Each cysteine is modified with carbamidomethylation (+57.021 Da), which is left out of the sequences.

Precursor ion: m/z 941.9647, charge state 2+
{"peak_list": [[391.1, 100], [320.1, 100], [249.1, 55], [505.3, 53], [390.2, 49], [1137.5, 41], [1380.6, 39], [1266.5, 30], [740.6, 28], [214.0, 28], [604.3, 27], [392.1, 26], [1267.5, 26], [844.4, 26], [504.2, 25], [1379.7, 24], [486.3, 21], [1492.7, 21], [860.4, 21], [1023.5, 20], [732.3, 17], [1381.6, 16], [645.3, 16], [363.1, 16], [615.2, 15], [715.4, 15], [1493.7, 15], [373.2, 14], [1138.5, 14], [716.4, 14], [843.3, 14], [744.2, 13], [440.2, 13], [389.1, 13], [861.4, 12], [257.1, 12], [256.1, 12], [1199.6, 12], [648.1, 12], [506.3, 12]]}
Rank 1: TM[Oxidation]AAILENYQQVDGSVK
Reliability: 0.99
Competing matches: none close
Formula: C80H131N21O29S | Monoisotopic mass: 1881.9142 Da | Precursor mass error: +0.3 ppm | Bond coverage: 10 of 16 | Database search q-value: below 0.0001 | Protein: Serine--tRNA ligase (serS, Q10YR2) | Protein positions: 395-411 | Neutral mass: 1881.915 Da
Fragment assignments:
  391.1 b4
  320.1 b3
  249.1 b2
  505.3 y5
  390.2 y4
  1137.5 y10
  1266.5 y11
  604.3 y6
  392.1 b4 13C
  1267.5 y11 13C
  504.2 b5
  1379.7 y12
  486.3 b5-H2O
  1492.7 y13
  860.4 y8 or b8
  1023.5 y9 or b9
  732.3 y7
  363.1 a4
  715.4 y7-NH3
  373.2 y4-NH3 or b4-H2O
  1138.5 y10 13C
  843.3 b8-NH3
  506.3 y5 13C

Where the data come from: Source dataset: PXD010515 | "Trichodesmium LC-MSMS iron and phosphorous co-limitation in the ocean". Taxon: Trichodesmium erythraeum IMS101. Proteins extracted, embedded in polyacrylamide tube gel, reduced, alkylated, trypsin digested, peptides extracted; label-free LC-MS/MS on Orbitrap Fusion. Experimental condition: strain: IMS101. Protease used: trypsin. Data were collected on Orbitrap Fusion. Low-resolution MS/MS; allow 0.5 m/z on fragment masses.